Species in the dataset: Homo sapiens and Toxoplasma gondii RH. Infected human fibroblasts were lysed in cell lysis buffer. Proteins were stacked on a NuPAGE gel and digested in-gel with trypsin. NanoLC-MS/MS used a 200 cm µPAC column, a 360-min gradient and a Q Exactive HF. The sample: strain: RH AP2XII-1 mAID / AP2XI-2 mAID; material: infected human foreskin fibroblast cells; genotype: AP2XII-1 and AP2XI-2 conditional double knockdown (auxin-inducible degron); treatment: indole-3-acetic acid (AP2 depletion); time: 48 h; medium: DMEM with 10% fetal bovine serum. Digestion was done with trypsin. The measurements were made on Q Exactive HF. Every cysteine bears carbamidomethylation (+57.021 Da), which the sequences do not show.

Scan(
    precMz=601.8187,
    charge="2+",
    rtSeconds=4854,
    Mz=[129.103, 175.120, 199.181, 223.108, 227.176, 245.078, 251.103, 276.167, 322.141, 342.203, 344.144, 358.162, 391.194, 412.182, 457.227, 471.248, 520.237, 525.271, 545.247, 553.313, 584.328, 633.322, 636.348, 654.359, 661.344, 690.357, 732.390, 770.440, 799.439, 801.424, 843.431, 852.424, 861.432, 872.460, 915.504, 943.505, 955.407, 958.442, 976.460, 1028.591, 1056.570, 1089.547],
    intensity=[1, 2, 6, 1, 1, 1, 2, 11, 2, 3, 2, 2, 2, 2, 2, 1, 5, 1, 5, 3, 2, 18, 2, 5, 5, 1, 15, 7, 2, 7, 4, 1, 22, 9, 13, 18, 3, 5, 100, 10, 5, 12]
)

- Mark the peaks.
  175.120 y1 +R; 276.167 y2 +T; 391.194 y3 +D; 520.237 y4 +E; 633.322 y5 +I; 732.390 y6 +V; 861.432 y7 +E; 976.460 y8 +D; 1089.547 y9 +I; 227.176 b2 +LI; 342.203 b3 +D; 471.248 b4 +E; 958.442 y8-H2O; 199.181 a2; 245.078 DE internal; 344.144 DEV internal; 358.162 IDE internal; 457.227 IDEV internal

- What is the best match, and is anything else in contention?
  1. LIDEVIEDTR [99%]

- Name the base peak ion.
  The signal at m/z 976.460 corresponds to y8, namely the last 8 residues (DEVIEDTR), charge 1+.